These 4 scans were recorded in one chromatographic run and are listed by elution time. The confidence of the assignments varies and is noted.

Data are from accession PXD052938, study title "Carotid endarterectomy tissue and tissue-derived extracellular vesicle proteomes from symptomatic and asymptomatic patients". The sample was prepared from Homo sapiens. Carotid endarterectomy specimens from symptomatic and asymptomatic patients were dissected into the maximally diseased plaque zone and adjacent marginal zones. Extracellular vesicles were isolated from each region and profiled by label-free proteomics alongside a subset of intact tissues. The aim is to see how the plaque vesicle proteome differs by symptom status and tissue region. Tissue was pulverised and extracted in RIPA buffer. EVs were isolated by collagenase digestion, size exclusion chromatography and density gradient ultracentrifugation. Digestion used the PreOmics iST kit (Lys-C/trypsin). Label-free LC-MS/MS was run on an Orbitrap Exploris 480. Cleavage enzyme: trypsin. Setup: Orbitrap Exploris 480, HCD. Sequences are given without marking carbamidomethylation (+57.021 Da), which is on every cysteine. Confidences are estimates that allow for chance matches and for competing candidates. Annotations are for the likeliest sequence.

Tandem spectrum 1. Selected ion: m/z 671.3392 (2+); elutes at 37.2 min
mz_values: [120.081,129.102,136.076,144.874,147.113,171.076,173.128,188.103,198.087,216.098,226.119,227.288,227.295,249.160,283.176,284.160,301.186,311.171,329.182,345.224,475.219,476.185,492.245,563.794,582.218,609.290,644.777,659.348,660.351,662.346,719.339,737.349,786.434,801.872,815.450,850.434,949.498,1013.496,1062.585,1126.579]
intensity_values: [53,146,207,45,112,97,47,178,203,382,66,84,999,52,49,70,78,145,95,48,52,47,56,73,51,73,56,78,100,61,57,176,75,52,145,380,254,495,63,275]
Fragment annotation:
y1+ +K: 147.113
y5+: 609.290
y6+ +Q: 737.349
y7+ +L: 850.434
y8+ +Y: 1013.496
y9+ +L: 1126.579
y9++: 563.794
b2+ +NT: 216.098
b3+ +L: 329.182
b4+ +Y: 492.245
y1-H2O+: 129.102
y6-H2O+: 719.339
y7-CH4SO+: 786.434
y8-CH4SO+: 949.498
y9-CH4SO+: 1062.585
b2-H2O+: 198.087
b3-H2O+: 311.171
b4-NH3+: 475.219
a2+: 188.103
a3+: 301.186
imm. Y: 136.076
Sequence: NTLYLQM[Oxidation]N[Deamidated]SLK
Probability: 90%
Mods: oxidation on M7 and deamidation on N8; Calculated monoisotopic mass: 1340.6646 Da; Backbone bonds with an ion: 6 of 10; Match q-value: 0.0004; Organism: Homo sapiens; Precursor neutral mass: 1340.664 Da; Order not fixed by the main ion series: N1-T2, M7-L10

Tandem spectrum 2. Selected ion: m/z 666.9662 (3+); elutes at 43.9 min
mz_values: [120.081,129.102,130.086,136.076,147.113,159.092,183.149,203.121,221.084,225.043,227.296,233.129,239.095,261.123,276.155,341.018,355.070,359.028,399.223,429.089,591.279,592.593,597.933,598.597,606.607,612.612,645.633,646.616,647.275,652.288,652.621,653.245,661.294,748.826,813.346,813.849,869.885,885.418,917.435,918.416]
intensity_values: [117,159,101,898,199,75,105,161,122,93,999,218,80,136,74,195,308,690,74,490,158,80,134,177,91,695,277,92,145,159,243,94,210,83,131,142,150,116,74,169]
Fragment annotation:
y1+ +K: 147.113
y2+ +E: 276.155
y5+ +DDM[Oxidation]: 653.245
y13++: 813.346
y14++ +I: 869.885
y15++ +P: 918.416
y15+++: 612.612
b2+ +YP: 261.123
y1-H2O+: 129.102
y1-NH3+: 130.086
a2+: 233.129
prec-CH4SO+++: 645.633
prec-NH3+++: 661.294
imm. Y: 136.076
imm. W: 159.092
y13++ M+1: 813.849
Sequence: YPIEHGIITNWDDM[Oxidation]EK plus a sodium ion in place of a proton (+21.982 Da), site not determined
Probability: 40%
Precursor neutral mass: 1997.877 Da

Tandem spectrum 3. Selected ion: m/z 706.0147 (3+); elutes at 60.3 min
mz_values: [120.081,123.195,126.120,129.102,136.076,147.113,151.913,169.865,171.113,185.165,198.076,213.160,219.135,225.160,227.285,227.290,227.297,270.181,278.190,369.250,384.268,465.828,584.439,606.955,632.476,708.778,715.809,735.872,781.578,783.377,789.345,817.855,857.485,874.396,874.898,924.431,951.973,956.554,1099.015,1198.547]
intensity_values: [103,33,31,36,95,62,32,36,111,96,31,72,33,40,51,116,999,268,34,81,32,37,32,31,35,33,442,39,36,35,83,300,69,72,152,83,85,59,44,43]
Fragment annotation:
y1+ +K: 147.113
y7+: 783.377
y12++: 715.809
y13++ +F: 789.345
y14++ +G: 817.855
y15++ +L: 874.396
b2+ +GL: 171.113
b3+ +V: 270.181
b4+ +V: 369.250
y1-H2O+: 129.102
imm. F: 120.081
Sequence: GLVVLGFPCN[Deamidated]QFGHQENAK
Probability: 60%
Alternative assignments: GLVVLGFPCNQ[Deamidated]FGHQENAK, probability 20%
The doubt is over which residue is modified.
Organism: Homo sapiens; Precursor neutral mass: 2115.022 Da

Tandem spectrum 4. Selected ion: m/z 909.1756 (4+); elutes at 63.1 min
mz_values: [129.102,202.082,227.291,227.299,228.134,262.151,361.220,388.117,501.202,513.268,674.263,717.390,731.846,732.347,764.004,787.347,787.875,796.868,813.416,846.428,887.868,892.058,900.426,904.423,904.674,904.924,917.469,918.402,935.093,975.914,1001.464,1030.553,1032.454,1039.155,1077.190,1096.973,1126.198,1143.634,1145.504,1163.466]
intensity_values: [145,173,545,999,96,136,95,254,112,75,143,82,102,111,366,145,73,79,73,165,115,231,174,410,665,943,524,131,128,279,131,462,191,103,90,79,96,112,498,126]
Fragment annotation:
y12++: 731.846
y15++ +EDE: 918.402
y16++ +D: 975.914
y17++ +L: 1032.454
y18++ +E: 1096.973
y19++ +P: 1145.504
y19+++: 764.004
y23+++: 892.058
y26+++ +SLK: 1001.464
y27+++ +L: 1039.155
b3-NH3+: 388.117
b4-NH3+: 501.202
b7-H2O+: 813.416
prec-H2O++++: 904.423
prec-NH3++++: 904.674
y12++ M+1: 732.347
prec-NH3++++ M+1: 904.924
Sequence: QEM[Oxidation]LLSLKPSEAPELDEDEGFGDWSQRPEQR isolated at M+1
Probability: 90%
Mods: oxidation on M3; Calculated monoisotopic mass: 3631.6737 Da; Backbone bonds with an ion: 9 of 30; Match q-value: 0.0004; Organism: Homo sapiens; Precursor neutral mass: 3632.673 Da (M+1 peak); Order not fixed by the main ion series: Q1-L4, S6-K8, P9-A12, E17-E19, G20-R31